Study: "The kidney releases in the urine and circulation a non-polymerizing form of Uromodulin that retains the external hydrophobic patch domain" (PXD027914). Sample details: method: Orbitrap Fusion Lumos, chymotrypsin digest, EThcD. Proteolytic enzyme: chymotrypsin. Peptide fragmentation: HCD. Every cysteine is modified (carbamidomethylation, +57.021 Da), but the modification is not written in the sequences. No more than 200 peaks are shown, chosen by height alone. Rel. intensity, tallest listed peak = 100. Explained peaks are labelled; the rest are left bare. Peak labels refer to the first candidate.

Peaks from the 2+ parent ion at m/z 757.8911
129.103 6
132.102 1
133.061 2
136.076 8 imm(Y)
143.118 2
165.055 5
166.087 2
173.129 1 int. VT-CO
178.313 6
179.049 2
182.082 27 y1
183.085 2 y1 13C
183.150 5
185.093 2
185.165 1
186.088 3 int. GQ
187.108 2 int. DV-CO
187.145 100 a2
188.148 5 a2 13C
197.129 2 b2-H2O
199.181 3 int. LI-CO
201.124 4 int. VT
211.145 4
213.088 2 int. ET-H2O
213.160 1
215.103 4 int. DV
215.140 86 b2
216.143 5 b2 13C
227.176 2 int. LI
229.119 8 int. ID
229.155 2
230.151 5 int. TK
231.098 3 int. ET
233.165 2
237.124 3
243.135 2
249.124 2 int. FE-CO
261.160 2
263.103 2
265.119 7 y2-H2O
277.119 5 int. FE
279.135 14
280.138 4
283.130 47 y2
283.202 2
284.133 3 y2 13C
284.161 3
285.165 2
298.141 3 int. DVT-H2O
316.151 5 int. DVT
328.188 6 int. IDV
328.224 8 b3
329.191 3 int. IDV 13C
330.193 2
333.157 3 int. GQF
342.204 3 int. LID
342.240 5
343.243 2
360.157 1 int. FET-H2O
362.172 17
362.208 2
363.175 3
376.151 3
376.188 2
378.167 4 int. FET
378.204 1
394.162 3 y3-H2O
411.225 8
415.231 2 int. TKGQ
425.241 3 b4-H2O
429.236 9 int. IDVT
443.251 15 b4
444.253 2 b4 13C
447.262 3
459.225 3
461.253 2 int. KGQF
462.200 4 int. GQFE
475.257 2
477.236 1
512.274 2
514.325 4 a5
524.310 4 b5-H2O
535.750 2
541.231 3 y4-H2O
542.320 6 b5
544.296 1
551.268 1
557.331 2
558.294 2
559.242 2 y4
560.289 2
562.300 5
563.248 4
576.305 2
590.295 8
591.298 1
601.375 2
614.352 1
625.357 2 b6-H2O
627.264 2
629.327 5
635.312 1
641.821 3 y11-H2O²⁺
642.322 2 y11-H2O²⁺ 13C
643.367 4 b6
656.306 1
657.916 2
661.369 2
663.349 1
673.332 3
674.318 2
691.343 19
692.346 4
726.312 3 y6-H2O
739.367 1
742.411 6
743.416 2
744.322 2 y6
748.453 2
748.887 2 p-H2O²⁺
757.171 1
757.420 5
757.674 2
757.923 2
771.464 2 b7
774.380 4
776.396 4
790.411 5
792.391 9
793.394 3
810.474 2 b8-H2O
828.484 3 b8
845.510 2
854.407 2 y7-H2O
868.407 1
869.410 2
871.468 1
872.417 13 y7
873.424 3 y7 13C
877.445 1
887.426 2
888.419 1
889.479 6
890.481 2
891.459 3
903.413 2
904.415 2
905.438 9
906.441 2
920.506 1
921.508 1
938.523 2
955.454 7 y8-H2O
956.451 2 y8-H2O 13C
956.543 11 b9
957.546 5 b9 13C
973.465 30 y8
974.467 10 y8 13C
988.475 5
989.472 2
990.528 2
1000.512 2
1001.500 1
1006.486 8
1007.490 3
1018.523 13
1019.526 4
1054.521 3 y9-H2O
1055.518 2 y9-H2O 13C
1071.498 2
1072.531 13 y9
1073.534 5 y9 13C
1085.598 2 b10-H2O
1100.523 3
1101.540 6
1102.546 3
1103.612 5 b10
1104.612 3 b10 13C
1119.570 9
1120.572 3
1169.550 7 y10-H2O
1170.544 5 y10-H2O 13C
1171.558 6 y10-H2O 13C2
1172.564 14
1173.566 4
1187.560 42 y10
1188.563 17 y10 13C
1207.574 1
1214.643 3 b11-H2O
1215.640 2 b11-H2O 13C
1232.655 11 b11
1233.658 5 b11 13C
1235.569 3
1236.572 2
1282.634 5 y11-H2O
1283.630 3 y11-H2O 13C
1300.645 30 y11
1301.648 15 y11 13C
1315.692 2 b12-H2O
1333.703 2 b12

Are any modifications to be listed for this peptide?
No modification to report.

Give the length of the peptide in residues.
13 amino acid residues.

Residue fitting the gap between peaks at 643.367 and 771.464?
It works out to 128.097, which fits lysine (K) (residue mass 128.095).

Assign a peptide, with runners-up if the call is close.
- TLIDVTKGQFETY	near certain

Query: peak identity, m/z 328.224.
m/z 328.224 = b3; the first 3 residues (TLI), charge 1+.

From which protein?
Acid ceramidase (ASAH1, Q13510), residues 372 to 384.

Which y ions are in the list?
y1, y2, y4, y6, y7, y8, y9, y10 and y11.